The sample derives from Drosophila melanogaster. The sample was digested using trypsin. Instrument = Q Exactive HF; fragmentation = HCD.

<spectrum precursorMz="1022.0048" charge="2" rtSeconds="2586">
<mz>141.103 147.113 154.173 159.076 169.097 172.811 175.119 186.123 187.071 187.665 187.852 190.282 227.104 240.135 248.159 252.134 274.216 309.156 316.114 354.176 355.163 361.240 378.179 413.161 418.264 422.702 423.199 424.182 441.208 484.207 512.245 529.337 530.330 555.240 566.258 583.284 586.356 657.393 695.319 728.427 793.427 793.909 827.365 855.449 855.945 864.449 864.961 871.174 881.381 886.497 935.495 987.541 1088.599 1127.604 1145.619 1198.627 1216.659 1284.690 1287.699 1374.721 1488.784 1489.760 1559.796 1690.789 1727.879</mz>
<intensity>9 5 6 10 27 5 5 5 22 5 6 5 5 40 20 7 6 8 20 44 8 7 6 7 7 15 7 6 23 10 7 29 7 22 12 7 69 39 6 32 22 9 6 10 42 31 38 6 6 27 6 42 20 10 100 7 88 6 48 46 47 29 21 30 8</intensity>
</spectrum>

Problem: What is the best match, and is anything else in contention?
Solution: DAEPAANSAAGTTGTAAGPALTK - very strong, 99%

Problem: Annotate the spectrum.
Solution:
int PA-CO: 141.103
y1: 147.113
a2: 159.076
int PA: 169.097
b2: 187.071
int EP: 227.104
int PAA: 240.135
y2: 248.159
b3: 316.114
int PAAN: 354.176
y3: 361.240
b4: 413.161
int PAANS: 441.208
b5: 484.207
int PAANSA: 512.245
y5: 529.337
b6: 555.240
y6: 586.356
y7: 657.393
y8: 728.427
b9: 827.365
y20-H2O++: 855.449
y20-NH3++: 855.945
y20++: 864.449
b10-NH3: 881.381
y10: 886.497
y11: 987.541
y12: 1088.599
y13-H2O: 1127.604
y13: 1145.619
y14-H2O: 1198.627
y14: 1216.659
y15: 1287.699
y16: 1374.721
y17: 1488.784
y18: 1559.796
y20: 1727.879

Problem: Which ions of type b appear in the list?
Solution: b2, b3, b4, b5, b6 and b9.

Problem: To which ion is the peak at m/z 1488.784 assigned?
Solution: You are looking at y17 at m/z 1488.784, which corresponds to the last 17 residues (NSAAGTTGTAAGPALTK), charge 1+.

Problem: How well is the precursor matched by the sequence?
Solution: The m/z should be 1022.0031 in theory, so the error is +1.7 ppm.